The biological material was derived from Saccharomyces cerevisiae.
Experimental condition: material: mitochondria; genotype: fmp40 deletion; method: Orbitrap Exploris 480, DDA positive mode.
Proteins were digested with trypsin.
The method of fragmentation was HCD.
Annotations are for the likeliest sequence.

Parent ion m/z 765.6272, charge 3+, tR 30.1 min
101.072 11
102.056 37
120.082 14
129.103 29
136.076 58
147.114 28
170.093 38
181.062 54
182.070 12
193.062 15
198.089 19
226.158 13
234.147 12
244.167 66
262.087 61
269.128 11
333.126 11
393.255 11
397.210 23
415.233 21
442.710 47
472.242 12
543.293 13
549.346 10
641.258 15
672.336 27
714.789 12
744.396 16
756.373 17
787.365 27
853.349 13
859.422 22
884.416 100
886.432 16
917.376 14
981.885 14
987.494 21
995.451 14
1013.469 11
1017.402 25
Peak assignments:
y1 +K 147.11
y2 +P 244.17
y4 +GN 415.23
y5 +Q 543.29
y6 +E 672.34
y7 +D 787.37
y8 +P 884.42
y8^2+ 442.71
y9 +E 1013.47
y12^2+ +YD[+21.9819]D 714.79
y16^2+ 981.89
y17^2+ +A 1017.40
b2 +NM[+15.9949] 262.09
b3 +A 333.13
y1-18 129.10
y2-18 226.16
y9-18 995.45
b2-64 198.09
b3-64 269.13
int. PDEQGN 641.26
Imm-Q 101.07
Imm-E 102.06
Imm-F 120.08
Imm-Y 136.08
Proposed sequence: NM[+15.9949]AEEFEYDDEPDEQGNPK and a sodium ion in place of a proton (+21.982 Da), position not fixed by the fragments
Estimated probability: 0.90
From protein: Cytochrome c1, heme protein, mitochondrial (CYT1, P07143) | Taxon: Saccharomyces cerevisiae | Measured neutral mass: 2293.860 Da